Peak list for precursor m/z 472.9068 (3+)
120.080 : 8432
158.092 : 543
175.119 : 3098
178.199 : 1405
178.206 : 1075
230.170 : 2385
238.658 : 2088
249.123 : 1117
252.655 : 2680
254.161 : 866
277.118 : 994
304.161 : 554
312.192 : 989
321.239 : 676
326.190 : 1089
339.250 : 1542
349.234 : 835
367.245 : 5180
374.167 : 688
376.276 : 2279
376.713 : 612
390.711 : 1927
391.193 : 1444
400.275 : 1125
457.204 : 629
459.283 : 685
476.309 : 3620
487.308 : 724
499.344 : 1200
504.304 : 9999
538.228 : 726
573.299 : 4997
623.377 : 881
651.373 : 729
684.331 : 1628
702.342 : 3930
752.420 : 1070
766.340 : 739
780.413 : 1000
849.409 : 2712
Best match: RPLHFEVM[Oxidation]SER - very strong, 99%
Mods: oxidation on M8; Formula: C61H97N19O18S; Error: +0.4 ppm; Organism: Mus musculus; Precursor neutral mass: 1415.699 Da; Order not fixed by the main ion series: R1-P2
Ions assigned: 120.080 [imm F], 158.092 [y1-17], 175.119 [y1], 249.123 [int FE-28], 252.655 [b4(2+)], 254.161 [b2], 277.118 [int FE], 304.161 [y2], 326.190 [b5(2+)], 339.250 [a3], 349.234 [b3-18], 367.245 [b3], 374.167 [y3-17], 390.711 [b6(2+)], 391.193 [y3], 457.204 [y7(2+)], 476.309 [a4], 504.304 [b4], 538.228 [y4], 573.299 [y5-64], 623.377 [a5], 651.373 [b5], 702.342 [y6-64], 752.420 [a6], 766.340 [y6], 780.413 [b6], 849.409 [y7-64]

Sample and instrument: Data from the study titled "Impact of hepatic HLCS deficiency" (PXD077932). Organism: Mus musculus. Conditions of this sample: run type: fraction series; material: liver; genotype: Hlcs floxed; time: 24 h fasted; tmt mix: eGFP-injected control and iCre-injected Hlcs liver knockout; fraction: 13. Proteolytic enzyme: trypsin. Fragmentation by HCD; spectra measured on Orbitrap Fusion Lumos.